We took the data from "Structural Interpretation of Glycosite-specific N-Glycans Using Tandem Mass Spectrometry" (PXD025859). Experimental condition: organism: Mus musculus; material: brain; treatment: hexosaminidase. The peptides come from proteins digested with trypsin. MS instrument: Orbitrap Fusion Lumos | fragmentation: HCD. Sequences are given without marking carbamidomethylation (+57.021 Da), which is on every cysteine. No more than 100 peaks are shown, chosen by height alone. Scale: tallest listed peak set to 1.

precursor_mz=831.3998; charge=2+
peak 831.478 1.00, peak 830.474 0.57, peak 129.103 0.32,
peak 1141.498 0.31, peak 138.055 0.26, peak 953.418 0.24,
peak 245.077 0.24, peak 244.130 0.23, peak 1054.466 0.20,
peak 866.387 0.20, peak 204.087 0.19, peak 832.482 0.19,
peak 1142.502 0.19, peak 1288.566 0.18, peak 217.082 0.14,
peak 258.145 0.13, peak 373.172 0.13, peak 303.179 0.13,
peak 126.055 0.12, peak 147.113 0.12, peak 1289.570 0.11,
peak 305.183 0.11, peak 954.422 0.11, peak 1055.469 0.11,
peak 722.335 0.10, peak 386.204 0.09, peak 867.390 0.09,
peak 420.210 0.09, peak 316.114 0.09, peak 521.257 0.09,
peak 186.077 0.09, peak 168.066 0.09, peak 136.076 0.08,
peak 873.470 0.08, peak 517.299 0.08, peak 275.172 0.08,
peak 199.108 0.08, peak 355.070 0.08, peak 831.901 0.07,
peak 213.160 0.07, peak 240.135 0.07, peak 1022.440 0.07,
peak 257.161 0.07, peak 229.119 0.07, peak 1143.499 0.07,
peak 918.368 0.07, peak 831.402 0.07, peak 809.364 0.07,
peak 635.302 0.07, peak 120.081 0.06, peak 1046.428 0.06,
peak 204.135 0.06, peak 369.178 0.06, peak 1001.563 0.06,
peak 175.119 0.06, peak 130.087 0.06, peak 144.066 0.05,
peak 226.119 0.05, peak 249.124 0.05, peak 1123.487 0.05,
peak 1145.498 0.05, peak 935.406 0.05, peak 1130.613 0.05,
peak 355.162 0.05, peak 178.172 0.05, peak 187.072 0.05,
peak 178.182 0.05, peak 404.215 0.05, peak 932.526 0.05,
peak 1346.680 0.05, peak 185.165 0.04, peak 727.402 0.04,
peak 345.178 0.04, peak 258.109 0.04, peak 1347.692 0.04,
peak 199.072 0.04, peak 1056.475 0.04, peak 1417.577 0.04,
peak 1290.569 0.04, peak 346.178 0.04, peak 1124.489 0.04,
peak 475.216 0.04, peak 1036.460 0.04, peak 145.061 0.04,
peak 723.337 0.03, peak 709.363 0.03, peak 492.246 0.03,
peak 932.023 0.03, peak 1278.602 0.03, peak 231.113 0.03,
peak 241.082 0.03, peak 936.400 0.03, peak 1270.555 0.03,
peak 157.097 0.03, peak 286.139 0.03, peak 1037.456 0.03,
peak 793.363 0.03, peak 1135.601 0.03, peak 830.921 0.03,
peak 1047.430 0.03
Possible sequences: {"DEASEEKEQVLEQK": "very strong, 99%"}
Mods: none
Share of listed intensity explained: 22%
Cleavages seen: 11 of 13
Protein: Microtubule-associated protein 1A (Map1a, Q9QYR6)
Protein's organism: Mus musculus
Order not fixed by the main ion series: D1-E2, S4-E5
What each peak is:
| m/z | ion |
|---|---|
| 147.113 | y1+ |
| 275.172 | y2+ |
| 404.215 | y3+ |
| 517.299 | y4+ |
| 873.470 | y7+ |
| 1001.563 | y8+ |
| 1130.613 | y9+ |
| 1346.680 | y11+ |
| 709.363 | y12++ |
| 245.077 | b2+ |
| 316.114 | b3+ |
| 918.368 | b8+ |
| 1046.428 | b9+ |
| 1145.498 | b10+ |
| 129.103 | y1-H2O+ |
| 130.087 | y1-NH3+ |
| 257.161 | y2-H2O+ |
| 258.145 | y2-NH3+ |
| 386.204 | y3-H2O+ |
| 727.402 | y6-NH3+ |
| 217.082 | a2+ |
| 831.402 | prec++ |
| 831.901 | prec++ iso1 |
| 1047.430 | b9+ iso1 |
| 1347.692 | y11+ iso1 |